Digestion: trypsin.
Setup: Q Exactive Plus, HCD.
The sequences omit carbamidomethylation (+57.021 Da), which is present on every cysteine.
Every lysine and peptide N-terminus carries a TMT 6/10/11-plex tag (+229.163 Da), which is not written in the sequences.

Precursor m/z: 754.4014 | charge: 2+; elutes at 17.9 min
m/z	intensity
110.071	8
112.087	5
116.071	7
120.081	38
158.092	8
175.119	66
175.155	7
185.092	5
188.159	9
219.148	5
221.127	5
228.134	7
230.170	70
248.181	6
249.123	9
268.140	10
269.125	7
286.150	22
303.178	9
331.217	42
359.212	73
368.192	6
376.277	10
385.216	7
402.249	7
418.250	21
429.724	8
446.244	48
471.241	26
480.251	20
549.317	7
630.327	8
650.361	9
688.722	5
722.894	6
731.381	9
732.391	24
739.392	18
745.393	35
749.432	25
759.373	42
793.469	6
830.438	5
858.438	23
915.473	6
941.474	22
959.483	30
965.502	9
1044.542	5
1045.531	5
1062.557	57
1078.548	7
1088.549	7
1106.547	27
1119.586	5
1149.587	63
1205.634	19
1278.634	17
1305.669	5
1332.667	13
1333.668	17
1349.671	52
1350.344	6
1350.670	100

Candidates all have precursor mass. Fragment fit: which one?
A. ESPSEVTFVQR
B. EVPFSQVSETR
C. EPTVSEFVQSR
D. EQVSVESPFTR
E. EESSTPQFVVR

The answer is A. Count the b and y ions that match: 18 for A, 4 for B, 4 for C, 4 for D and 4 for E.

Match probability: 99%
Assigned peaks: y1 (175.119), y2 (303.178), y3 (402.249), y4 (549.317), y5 (650.361), y6 (749.432), y8 (965.502), y9 (1062.557), y10 (1149.587), b1 (359.212), b2 (446.244), b4 (630.327), b5 (759.373), b6 (858.438), b7 (959.483), b8 (1106.547), b9 (1205.634), b10 (1333.668), y1-NH3 (158.092), y2-NH3 (286.150), y3-NH3 (385.216), y6-NH3 (732.391), y9-H2O (1044.542), y9-NH3 (1045.531), b7-H2O (941.474), b8-H2O (1088.549), a1 (331.217), a2 (418.250), a5 (731.381), p-H2O++ (745.393), SP internal (185.092), TF-CO internal (221.127), VQ internal (228.134), TF internal (249.123), imm(R-NH3) (112.087), imm(F) (120.081), intact tag (230.170)